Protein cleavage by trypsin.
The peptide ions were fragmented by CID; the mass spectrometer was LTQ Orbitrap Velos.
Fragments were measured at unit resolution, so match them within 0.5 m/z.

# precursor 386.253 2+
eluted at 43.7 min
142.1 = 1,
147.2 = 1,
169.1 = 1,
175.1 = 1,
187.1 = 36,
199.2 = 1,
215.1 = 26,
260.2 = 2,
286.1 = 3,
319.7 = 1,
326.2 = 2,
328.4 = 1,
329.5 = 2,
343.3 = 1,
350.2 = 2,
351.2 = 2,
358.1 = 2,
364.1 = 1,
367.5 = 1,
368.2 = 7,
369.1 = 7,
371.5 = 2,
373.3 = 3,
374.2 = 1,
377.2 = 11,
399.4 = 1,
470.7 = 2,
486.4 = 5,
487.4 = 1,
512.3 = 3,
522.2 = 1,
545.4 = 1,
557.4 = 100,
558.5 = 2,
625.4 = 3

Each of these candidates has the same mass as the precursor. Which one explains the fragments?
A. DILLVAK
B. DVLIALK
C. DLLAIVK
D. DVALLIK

Answer: D

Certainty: high
Assigned peaks: {"a2": 187.1, "b2": 215.1, "b3": 286.1, "y3": 373.3, "parent-H2O^2": 377.2, "y4": 486.4, "y4 iso1": 487.4, "b5": 512.3, "y5": 557.4, "y5 iso1": 558.5, "b6": 625.4}